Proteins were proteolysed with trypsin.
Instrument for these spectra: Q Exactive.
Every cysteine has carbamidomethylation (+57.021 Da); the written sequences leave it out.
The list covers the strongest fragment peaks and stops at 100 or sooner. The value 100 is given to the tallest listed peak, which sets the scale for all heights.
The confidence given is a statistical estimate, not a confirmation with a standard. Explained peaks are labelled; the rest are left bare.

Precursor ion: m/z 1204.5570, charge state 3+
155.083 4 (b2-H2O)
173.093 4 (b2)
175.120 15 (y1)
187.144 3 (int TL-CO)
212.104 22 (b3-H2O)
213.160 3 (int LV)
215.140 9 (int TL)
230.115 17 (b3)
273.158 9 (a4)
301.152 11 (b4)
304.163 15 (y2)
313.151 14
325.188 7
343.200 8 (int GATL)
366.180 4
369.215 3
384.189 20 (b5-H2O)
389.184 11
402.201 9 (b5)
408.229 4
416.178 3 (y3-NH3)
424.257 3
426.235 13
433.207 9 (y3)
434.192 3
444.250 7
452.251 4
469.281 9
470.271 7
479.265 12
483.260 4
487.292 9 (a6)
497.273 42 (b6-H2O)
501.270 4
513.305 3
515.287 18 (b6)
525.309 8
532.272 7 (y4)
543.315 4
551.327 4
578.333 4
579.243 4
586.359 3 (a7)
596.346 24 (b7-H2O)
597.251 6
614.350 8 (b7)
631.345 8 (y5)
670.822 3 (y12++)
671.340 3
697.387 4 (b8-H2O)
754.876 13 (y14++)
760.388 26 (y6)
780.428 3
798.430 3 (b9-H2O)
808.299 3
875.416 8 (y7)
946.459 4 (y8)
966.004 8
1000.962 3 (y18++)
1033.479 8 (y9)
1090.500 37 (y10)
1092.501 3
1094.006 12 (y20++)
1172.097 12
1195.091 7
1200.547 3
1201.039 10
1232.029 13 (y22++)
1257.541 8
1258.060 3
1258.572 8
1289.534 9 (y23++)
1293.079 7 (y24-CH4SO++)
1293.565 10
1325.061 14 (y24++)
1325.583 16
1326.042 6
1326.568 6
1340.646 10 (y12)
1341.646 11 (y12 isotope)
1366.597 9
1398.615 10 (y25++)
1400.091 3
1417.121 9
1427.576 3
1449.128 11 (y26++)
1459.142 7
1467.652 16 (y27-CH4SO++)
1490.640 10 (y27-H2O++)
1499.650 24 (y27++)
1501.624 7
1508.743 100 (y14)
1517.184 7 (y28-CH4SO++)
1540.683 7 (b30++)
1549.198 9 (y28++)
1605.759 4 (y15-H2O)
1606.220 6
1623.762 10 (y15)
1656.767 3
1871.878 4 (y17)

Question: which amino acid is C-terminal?
Arginine (R).

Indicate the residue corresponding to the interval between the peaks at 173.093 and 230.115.
Gap 57.022: glycine (G), residue mass 57.021.

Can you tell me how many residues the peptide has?
34 residues long.

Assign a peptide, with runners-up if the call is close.
ATGATLVTTFADM[Oxidation]EGEETFDPAHLGSADEVVEER
Reliability: 99%
Other possibilities: -

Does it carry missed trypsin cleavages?
No, none.

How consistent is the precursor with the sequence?
The calculated m/z is 1204.5492, so the error is +6.5 ppm.